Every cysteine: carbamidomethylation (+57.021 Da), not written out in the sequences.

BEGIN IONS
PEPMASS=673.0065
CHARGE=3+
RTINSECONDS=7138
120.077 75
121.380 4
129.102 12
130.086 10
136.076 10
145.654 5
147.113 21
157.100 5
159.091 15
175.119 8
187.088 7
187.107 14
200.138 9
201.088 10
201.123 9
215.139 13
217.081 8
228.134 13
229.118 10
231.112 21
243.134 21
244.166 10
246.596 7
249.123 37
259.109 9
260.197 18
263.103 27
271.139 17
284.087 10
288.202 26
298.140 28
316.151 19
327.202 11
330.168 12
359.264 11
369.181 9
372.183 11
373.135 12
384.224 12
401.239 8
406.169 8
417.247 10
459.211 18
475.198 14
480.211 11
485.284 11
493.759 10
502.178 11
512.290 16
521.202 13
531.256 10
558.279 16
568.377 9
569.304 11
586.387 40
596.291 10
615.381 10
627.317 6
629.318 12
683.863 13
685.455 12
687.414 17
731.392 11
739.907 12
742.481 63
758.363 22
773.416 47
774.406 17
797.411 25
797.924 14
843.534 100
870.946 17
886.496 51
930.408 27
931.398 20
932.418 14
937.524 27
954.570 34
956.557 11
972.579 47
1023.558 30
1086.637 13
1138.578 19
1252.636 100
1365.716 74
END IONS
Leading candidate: EFFDLLNDHLNEIEIR (prob. 0.99)
PTMs: none | Chemical formula: C91H137N23O29 | Error: +1.2 ppm | Intensity explained: 31% | Backbone bonds with an ion: 12 of 15 | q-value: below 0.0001 | Neutral mass: 2015.998 Da | Residues the ladder does not order: E1-F2, N11-I13
Marked peaks: 175.119 -> y1; 249.123 -> a2; 259.109 -> b2-18; 288.202 -> y2; 406.169 -> b3-18; 417.247 -> y3; 512.290 -> y8^2; 521.202 -> b4-18; 731.392 -> y12-17^2; 739.907 -> y12^2; 773.416 -> y6; 797.411 -> y13^2; 870.946 -> y14^2; 886.496 -> y7; 1023.558 -> y8; 1138.578 -> y9; 1252.636 -> y10; 1365.716 -> y11
Likely co-fragmented peptide: VSEIEAEGDIETGVNIVLK (3+, m/z 672.36): 147.113 -> y1; 187.107 -> b2; 260.197 -> y2; 316.151 -> b3; 359.264 -> y3; 558.279 -> b5; 629.318 -> b6; 742.481 -> y7; 843.534 -> y8; 930.408 -> b9; 972.579 -> y9

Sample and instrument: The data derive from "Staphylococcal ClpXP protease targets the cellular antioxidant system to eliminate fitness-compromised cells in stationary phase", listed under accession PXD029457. Material from Staphylococcus aureus was analysed. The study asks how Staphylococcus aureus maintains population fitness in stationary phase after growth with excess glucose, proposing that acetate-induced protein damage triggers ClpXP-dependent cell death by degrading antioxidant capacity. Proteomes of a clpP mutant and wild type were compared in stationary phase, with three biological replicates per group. Proteins were cut into peptides with trypsin. The data come from Orbitrap Fusion Lumos.